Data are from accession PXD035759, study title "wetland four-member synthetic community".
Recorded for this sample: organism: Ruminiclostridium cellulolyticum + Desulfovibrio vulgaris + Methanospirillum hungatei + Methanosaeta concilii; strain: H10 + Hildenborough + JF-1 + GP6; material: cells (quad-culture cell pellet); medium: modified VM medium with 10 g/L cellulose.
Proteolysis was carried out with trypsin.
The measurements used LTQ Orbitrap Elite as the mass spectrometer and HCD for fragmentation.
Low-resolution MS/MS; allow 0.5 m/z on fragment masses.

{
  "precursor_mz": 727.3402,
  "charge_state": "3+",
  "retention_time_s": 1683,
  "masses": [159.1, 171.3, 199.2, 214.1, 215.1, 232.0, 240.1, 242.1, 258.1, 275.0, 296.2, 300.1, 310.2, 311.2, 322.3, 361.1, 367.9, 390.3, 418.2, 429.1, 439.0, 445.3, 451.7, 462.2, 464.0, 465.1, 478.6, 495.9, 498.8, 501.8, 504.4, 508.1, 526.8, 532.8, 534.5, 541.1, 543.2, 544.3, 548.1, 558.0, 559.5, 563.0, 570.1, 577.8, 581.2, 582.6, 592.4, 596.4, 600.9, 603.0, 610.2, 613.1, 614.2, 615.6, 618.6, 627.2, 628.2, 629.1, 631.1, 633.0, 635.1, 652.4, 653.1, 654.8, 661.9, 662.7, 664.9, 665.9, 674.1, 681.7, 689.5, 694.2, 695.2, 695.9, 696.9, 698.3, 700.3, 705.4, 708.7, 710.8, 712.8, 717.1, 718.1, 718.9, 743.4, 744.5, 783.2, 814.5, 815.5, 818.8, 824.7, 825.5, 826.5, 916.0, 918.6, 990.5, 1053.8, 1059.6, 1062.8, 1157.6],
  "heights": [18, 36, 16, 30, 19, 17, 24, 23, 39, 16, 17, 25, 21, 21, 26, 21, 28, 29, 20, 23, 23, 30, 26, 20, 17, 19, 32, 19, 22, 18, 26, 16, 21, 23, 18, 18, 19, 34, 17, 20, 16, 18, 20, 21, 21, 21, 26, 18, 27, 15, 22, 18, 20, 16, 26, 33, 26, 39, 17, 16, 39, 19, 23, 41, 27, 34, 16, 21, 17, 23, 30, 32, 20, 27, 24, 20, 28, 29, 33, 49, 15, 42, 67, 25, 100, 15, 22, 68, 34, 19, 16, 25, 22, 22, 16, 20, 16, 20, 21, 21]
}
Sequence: EQAGGTTSGM(+15.99)ANNMAGGALGLGAK (0.55); else EQAGGTTSGMANNM(+15.99)AGGALGLGAK (0.35)
The site of the modification is ambiguous.
Protein's organism: Ruminiclostridium cellulolyticum
Fragment assignments (best match): 258.1 b2; 445.3 y5; 544.3 b6; 743.4 y9; 744.5 y9 isotope; 814.5 y10; 815.5 y10 isotope; 818.8 y18++; 1059.6 y12